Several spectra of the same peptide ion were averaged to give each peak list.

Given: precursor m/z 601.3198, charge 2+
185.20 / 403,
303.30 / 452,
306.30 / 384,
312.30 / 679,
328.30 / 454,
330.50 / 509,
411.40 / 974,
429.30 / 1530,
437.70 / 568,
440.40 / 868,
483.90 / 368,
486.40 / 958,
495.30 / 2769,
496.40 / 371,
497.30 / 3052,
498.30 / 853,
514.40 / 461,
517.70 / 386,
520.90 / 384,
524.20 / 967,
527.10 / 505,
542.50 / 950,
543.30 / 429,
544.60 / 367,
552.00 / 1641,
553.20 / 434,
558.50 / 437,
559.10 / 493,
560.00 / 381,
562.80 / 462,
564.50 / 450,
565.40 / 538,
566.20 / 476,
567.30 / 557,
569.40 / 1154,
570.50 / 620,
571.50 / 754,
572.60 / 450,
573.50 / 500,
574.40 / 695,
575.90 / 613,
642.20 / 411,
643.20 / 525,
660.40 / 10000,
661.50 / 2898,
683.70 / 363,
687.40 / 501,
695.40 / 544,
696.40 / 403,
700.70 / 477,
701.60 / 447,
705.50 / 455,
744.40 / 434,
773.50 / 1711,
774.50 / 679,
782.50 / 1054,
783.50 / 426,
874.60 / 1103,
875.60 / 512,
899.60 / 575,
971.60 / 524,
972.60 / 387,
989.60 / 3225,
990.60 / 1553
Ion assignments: y2 +QR at 303.30; y3 +H at 440.40; y4 +G at 497.30; y5 +Y at 660.40; y6 +I at 773.50; y7 +T at 874.60; y8 +D at 989.60; y8++ at 495.30; y9++ +I at 552.00; b3 +VID at 328.30; b4 +T at 429.30; b5 +I at 542.50; b6 +Y at 705.50; b8 +GH at 899.60; y8-H2O at 971.60; y8-H2O++ at 486.40; b4-H2O at 411.40; b6-H2O at 687.40; a2 at 185.20; y4 isotope at 498.30; y5 isotope at 661.50; y6 isotope at 774.50; y7 isotope at 875.60; y8 isotope at 990.60
Top candidate: VIDTIYGHQR
Conf.: 0.99
PTMs: none | Matched intensity: 65% | Backbone bonds with an ion: 8 of 9 | Protein: Uncharacterized WD repeat-containing protein C9G1.05 (SPAC9G1.05, O14301) | Protein's organism: Schizosaccharomyces pombe | Order taken from the database: Q9-R10

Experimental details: The biological source of the sample is Schizosaccharomyces pombe. Fragmentation = CID. Low-resolution MS/MS; allow 0.5 m/z on fragment masses.